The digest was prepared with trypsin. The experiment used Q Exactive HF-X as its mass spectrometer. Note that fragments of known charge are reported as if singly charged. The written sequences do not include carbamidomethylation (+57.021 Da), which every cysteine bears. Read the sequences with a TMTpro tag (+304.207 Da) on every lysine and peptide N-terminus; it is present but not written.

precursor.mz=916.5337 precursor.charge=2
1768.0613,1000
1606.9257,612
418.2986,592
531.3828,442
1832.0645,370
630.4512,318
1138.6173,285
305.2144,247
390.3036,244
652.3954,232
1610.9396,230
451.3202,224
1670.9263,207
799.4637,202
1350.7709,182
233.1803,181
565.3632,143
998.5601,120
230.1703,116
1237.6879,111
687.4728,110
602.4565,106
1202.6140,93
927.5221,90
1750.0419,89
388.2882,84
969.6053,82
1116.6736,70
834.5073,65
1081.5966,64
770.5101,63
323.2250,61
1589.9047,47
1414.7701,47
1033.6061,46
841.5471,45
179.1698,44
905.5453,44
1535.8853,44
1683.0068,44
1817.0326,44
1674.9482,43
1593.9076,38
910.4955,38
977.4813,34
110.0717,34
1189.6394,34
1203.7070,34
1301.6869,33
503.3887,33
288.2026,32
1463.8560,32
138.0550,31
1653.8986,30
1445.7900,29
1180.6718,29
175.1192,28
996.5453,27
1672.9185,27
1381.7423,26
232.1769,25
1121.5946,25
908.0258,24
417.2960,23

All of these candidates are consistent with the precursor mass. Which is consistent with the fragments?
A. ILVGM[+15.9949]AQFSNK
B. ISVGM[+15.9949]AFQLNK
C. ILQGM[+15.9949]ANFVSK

ILVGM[+15.9949]AQFSNK (A). Matched b and y ions: 18 for A, 5 for B and 6 for C.

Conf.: secure
Explained peaks:
mz,ion
418.2986,b1
531.3828,b2
1832.0645,p
630.4512,b3
1138.6173,y8-CH4SO
305.2144,cleaved tag
390.3036,a1
652.3954,y3
451.3202,y1
799.4637,y4
1350.7709,y10-CH4SO
565.3632,y2
998.5601,y6
1237.6879,y9-CH4SO
687.4728,b4
602.4565,a3
1202.6140,y8
927.5221,y5
969.6053,b7-CH4SO
1116.6736,b8-CH4SO
834.5073,b5
1081.5966,y7-CH4SO
770.5101,b5-CH4SO
1414.7701,y10
1033.6061,b7
841.5471,b6-CH4SO
905.5453,b6
910.4955,y5-NH3
1203.7070,b9-CH4SO
1301.6869,y9
503.3887,a2
1180.6718,b8
1381.7423,b10
908.0258,p-NH3(2+)